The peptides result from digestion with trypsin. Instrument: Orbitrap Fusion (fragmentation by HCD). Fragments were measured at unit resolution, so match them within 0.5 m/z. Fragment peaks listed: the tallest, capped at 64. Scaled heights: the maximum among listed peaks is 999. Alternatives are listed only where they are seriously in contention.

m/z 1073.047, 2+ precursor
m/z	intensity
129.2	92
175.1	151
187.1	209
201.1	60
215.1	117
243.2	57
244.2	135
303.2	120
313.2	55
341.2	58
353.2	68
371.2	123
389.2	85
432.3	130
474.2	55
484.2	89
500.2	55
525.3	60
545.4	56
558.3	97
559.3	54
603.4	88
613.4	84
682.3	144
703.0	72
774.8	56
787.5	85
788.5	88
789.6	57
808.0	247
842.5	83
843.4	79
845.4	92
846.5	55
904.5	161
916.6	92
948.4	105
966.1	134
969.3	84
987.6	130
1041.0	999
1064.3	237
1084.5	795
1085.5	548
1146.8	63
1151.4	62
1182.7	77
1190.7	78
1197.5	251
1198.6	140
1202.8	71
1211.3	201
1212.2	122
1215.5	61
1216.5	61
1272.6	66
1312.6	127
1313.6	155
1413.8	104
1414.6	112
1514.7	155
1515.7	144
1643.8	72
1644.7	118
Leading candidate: TISSLETTDLPAAYHIEQR
ID confidence: 99%
Modifications: none; Calculated mass: 2144.0750 Da; Cleavages seen: 16 of 18; Termini: one end was not made by the enzyme; Residues the ladder does not order: T1-I2
Peaks accounted for: y1 = 175.1, a2 = 187.1, b2 = 215.1, y2 = 303.2, b4-H2O = 371.2, b4 = 389.2, y3 = 432.3, a5 = 474.2, b5-H2O = 484.2, y4 = 545.4, a6 = 603.4, b6-H2O = 613.4, y5 = 682.3, y6 = 845.4, y6 iso1 = 846.5, y7 = 916.6, b9 = 948.4, y17 2+ = 966.1, y8 = 987.6, prec-H2O 2+ = 1064.3, y9 = 1084.5, y9 iso1 = 1085.5, y10 = 1197.5, y10 iso1 = 1198.6, a13 = 1272.6, y11 = 1312.6, y12 = 1413.8, y12 iso1 = 1414.6, y13 = 1514.7, y13 iso1 = 1515.7, y14 = 1643.8